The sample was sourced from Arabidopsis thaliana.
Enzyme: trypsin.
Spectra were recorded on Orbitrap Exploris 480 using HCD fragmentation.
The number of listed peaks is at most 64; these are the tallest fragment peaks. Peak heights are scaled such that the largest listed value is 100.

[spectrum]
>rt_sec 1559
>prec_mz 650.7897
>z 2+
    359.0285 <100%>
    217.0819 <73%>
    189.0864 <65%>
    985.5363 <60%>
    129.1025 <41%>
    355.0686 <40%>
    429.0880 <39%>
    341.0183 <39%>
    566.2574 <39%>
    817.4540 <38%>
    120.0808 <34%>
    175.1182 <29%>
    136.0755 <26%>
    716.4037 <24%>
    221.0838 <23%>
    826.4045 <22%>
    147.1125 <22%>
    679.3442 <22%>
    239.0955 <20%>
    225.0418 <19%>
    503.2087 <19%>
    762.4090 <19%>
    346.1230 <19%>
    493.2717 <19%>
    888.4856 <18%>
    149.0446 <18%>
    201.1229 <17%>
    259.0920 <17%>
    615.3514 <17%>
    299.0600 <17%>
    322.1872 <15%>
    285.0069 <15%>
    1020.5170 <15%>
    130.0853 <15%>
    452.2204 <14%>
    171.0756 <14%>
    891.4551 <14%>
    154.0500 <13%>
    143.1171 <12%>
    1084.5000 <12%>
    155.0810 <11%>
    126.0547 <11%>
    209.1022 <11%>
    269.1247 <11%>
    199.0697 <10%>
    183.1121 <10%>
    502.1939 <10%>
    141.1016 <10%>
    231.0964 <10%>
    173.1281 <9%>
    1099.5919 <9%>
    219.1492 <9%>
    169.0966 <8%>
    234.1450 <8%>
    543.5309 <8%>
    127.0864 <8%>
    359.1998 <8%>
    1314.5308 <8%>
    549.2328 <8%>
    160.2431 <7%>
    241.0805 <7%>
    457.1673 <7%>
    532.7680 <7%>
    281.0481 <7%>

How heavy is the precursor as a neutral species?
The calculation (m/z − 1.00728) × 2 returns 1299.565 Da.

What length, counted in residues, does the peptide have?
11 residues.

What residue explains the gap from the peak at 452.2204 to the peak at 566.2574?
A difference of 114.0370 is observed; it matches asparagine (N), residue mass 114.0429.

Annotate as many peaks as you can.
147.1125 -> y1 +K | 234.1450 -> y2 +S | 452.2204 -> y4 +AM(+15.99) | 566.2574 -> y5 +N | 679.3442 -> y6 +I | 826.4045 -> y7 +F | 1084.5000 -> y9 +EE | 217.0819 -> b2 +SE | 346.1230 -> b3 +E | 129.1025 -> y1-H2O | 130.0853 -> y1-NH3 | 549.2328 -> y5-NH3 | 762.4090 -> y7-CH4SO | 891.4551 -> y8-CH4SO | 199.0697 -> b2-H2O | 189.0864 -> a2 | 120.0808 -> imm F

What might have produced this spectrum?
SEEEFINAM(+15.99)SK 0.99

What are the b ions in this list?
b2 and b3.